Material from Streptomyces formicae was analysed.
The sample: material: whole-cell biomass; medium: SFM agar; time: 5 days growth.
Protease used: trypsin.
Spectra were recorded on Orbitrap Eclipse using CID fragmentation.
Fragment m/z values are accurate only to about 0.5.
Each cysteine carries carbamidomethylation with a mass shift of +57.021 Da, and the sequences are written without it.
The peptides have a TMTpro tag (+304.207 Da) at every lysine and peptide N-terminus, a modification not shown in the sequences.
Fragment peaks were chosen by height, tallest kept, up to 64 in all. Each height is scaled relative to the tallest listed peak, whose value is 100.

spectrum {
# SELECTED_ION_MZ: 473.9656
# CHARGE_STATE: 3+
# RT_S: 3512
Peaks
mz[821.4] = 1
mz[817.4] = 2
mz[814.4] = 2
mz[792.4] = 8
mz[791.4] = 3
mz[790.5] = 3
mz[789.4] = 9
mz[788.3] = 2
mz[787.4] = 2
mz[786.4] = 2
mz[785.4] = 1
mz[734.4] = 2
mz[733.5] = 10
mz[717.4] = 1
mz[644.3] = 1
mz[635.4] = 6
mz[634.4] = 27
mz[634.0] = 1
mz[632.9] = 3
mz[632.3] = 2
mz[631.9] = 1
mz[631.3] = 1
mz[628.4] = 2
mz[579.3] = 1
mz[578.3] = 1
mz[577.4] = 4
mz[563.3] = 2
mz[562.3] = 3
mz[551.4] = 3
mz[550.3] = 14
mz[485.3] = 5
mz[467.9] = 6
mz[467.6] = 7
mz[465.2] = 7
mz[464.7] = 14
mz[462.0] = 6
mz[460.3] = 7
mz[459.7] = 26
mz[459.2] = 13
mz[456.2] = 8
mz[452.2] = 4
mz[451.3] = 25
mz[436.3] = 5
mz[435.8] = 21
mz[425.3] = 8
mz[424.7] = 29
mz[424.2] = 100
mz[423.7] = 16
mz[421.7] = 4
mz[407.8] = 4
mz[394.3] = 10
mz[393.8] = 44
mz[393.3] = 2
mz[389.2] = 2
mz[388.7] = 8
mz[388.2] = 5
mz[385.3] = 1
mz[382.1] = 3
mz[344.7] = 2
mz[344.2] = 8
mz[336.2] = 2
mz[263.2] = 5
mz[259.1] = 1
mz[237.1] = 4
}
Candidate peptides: {"TLDVHVK": "95%"}
Mods: only the fixed ones | Calculated mass: 1418.8742 Da | Share of listed intensity explained: 32% | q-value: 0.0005 | Precursor neutral mass: 1418.875 Da
What each peak is:
451.3 → y1
550.3 → y2
344.2 → y3++
393.8 → y4++
634.4 → b3
733.5 → b4
435.8 → b5++
485.3 → b6++
452.2 → y1 isotope
551.4 → y2 isotope
635.4 → b3 isotope
734.4 → b4 isotope